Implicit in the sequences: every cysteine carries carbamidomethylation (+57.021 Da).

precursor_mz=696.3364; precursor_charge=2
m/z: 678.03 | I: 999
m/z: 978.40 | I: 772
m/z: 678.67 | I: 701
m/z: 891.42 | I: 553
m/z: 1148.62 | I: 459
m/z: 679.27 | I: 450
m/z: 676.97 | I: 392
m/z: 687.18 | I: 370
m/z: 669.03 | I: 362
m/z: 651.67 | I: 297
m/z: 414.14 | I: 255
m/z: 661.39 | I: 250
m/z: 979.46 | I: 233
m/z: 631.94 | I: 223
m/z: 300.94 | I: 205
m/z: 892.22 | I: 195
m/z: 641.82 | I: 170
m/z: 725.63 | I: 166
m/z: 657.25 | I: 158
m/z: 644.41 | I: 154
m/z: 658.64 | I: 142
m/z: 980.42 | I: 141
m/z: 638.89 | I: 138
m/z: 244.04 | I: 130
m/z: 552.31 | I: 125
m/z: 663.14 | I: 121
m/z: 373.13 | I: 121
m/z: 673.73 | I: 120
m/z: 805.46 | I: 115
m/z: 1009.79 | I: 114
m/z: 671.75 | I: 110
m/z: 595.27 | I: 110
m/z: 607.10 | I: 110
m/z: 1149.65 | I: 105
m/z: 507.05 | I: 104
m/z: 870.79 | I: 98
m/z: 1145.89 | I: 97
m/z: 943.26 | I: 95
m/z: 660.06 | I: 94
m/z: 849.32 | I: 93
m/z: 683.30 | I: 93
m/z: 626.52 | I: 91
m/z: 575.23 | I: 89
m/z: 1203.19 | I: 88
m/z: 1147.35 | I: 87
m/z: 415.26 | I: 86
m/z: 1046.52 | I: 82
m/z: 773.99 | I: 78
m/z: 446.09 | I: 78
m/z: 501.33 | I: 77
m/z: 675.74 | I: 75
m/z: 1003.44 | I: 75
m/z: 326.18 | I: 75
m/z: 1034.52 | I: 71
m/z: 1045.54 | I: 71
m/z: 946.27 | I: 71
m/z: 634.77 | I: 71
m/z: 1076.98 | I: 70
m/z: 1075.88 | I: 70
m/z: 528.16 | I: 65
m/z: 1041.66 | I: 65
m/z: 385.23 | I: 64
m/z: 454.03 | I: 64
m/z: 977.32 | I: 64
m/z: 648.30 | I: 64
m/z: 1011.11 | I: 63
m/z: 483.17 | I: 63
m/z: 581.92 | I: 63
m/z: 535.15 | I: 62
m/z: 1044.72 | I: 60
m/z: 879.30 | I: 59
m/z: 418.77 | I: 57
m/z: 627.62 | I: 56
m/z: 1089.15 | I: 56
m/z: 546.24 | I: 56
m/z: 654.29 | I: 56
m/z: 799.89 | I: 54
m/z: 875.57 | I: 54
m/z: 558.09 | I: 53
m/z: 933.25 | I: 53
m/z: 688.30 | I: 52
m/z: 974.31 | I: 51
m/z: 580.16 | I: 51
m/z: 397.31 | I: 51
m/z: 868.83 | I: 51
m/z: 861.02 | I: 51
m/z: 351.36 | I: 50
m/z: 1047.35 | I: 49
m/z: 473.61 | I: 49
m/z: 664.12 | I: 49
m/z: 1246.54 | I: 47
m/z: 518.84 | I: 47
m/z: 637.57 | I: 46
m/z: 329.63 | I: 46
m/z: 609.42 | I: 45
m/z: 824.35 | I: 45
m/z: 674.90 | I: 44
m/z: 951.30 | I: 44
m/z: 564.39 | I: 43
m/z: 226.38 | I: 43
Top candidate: DQGLSSEQEASLK
Est. probability: 0.99
Mods: none; Formula: C56H94N16O25; Error: +0.5 ppm; Intensity explained: 29%; Bond coverage: 7 of 12; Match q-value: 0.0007; Protein: Uncharacterized protein (KP509_07G008500, A0A8T2U9P8); Residues: 364-376; Organism: Ceratopteris richardii; Neutral mass: 1390.658 Da
Assignments:
244.04 b2
300.94 b3
414.14 b4
415.26 b4 isotope
483.17 b5-H2O
546.24 y10 2+
575.23 y11 2+
638.89 y12 2+
687.18 precursor-H2O 2+
891.42 y8
892.22 y8 isotope
974.31 b9
978.40 y9
979.46 y9 isotope
1045.54 b10
1148.62 y11
1149.65 y11 isotope

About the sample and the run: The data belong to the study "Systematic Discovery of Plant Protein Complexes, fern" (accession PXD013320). Material from Ceratopteris richardii was analysed. Conditions of this sample: run type: fraction series; material: frond extract; extract: native extract, size exclusion chromatography. The digestion used trypsin. Instrument used: Orbitrap Fusion. MS2 resolution: low (0.5 m/z tolerance).